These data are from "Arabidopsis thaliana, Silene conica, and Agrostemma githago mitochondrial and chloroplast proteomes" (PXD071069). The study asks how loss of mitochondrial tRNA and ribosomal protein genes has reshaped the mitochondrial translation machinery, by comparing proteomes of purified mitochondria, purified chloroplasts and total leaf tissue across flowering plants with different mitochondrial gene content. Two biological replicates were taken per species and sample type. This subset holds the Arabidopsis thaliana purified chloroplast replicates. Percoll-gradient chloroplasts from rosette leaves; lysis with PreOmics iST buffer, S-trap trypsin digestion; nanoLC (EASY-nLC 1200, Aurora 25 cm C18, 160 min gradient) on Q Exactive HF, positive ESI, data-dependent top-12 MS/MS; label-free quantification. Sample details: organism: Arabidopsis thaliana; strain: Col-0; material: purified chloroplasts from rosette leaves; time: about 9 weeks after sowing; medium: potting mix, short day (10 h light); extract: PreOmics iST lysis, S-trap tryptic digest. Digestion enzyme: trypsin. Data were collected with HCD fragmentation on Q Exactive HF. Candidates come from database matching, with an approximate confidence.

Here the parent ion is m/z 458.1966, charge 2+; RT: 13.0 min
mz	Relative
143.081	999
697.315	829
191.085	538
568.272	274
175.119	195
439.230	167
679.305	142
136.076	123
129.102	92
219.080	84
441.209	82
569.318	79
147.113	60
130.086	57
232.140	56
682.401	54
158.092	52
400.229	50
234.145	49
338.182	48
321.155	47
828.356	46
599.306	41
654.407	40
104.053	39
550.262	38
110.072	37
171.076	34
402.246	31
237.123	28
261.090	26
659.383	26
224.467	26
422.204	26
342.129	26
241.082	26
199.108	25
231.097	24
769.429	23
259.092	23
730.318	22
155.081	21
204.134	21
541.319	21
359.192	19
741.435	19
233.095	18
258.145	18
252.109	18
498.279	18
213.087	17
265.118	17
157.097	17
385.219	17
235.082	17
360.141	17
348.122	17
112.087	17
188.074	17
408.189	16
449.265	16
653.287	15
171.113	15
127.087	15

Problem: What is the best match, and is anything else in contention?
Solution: {"SMEETYR": 0.99}

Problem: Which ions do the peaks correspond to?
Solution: y1+ = 175.119, y2+ = 338.182, y3+ = 439.230, y4+ = 568.272, y5+ = 697.315, y6+ = 828.356, b2+ = 219.080, b3+ = 348.122, y1-NH3+ = 158.092, y2-NH3+ = 321.155, y3-NH3+ = 422.204, y4-H2O+ = 550.262, y5-H2O+ = 679.305, a2+ = 191.085, int(ET-H2O) = 213.087, int(ET) = 231.097, int(ME-CO) = 233.095, int(TY-CO) = 237.123, int(EE-H2O) = 241.082, int(EE) = 259.092, int(ME) = 261.090, int(TY) = 265.118, int(EET-H2O) = 342.129, int(EET) = 360.141, imm. M = 104.053, imm. R-NH3 = 112.087, imm. Y = 136.076

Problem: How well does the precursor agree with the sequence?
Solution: The theoretical value, m/z 458.1975, yields a relative error of -1.9 ppm.

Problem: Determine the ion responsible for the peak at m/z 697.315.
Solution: m/z 697.315, ion y5+, the last 5 residues (EETYR), charge 1+.

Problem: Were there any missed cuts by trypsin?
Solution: Zero missed sites.